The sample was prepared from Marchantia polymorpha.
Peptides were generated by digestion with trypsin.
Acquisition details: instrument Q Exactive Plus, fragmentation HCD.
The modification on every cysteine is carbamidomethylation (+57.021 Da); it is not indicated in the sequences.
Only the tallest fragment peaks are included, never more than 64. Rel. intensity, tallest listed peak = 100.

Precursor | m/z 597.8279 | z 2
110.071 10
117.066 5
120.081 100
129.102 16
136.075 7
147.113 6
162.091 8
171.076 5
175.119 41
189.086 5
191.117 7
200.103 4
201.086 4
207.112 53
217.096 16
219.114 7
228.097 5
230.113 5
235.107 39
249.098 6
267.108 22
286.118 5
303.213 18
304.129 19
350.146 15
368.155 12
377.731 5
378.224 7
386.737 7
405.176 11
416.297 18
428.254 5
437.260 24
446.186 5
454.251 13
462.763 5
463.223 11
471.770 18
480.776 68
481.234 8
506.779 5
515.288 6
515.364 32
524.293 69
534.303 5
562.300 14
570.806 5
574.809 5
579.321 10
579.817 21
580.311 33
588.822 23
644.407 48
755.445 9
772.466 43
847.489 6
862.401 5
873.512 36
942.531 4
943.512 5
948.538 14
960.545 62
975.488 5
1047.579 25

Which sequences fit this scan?
FSSTQEVIKR, 99%

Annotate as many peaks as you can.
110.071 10 ?
117.066 5 ?
120.081 100 immonium F
129.102 16 ?
136.075 7 ?
147.113 6 ?
162.091 8 ?
171.076 5 internal ST-18
175.119 41 y1
189.086 5 internal ST
191.117 7 ?
200.103 4 ?
201.086 4 ?
207.112 53 a2
217.096 16 b2-18
219.114 7 ?
228.097 5 ?
230.113 5 internal TQ
235.107 39 b2
249.098 6 ?
267.108 22 ?
286.118 5 ?
303.213 18 y2
304.129 19 b3-18
350.146 15 ?
368.155 12 ?
377.731 5 y6-18^2
378.224 7 y6-17^2
386.737 7 y6^2
405.176 11 b4-18
416.297 18 y3
428.254 5 y7-18^2
437.260 24 y7^2
446.186 5 internal STQE
454.251 13 ?
462.763 5 ?
463.223 11 ?
471.770 18 y8-18^2
480.776 68 y8^2
481.234 8 ?
506.779 5 ?
515.288 6 y9-18^2
515.364 32 y4
524.293 69 y9^2
534.303 5 ?
562.300 14 ?
570.806 5 ?
574.809 5 ?
579.321 10 ?
579.817 21 ?
580.311 33 ?
588.822 23 p-18^2
644.407 48 y5
755.445 9 y6-17
772.466 43 y6
847.489 6 ?
862.401 5 ?
873.512 36 y7
942.531 4 y8-18
943.512 5 y8-17
948.538 14 ?
960.545 62 y8
975.488 5 ?
1047.579 25 y9

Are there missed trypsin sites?
1 left uncut: after K9.